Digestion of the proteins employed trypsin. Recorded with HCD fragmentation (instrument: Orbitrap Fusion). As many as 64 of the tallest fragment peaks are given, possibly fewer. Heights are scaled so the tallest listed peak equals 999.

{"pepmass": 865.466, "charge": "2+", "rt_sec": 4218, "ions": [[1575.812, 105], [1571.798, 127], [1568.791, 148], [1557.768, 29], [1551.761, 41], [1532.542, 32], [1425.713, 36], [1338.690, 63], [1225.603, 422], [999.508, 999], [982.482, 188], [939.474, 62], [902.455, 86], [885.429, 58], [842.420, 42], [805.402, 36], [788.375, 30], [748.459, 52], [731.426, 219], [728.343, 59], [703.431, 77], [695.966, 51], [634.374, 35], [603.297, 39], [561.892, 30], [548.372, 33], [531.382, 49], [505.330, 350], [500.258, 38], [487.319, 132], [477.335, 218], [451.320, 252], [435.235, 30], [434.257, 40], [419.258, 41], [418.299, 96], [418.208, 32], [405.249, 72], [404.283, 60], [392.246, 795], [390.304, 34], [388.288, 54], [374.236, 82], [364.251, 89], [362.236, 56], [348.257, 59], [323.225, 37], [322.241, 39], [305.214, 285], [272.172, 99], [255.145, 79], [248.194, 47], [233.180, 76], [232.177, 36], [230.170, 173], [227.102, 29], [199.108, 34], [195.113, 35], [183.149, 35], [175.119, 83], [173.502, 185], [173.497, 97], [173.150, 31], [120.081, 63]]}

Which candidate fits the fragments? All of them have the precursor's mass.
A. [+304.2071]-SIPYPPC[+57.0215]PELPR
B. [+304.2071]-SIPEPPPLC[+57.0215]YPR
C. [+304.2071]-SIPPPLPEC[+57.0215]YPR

Which one? B, [+304.2071]-SIPEPPPLC[+57.0215]YPR.

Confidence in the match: very strong, 99%
Ions assigned:
  175.119 y1
  195.113 internal-PP
  199.108 internal-PE-CO
  227.102 internal-PE
  255.145 y2-NH3
  272.172 y2
  305.214 whole tag
  364.251 a1
  392.246 b1
  405.249 internal-PPPL
  418.208 y3-NH3
  435.235 y3
  477.335 a2
  487.319 b2-H2O
  500.258 y8²⁺
  505.330 b2
  703.431 a4
  728.343 internal-PPPLC[+57.0215]Y
  731.426 b4
  788.375 y6-NH3
  805.402 y6
  885.429 y7-NH3
  902.455 y7
  982.482 y8-NH3
  999.508 y8
  1225.603 y10
  1338.690 y11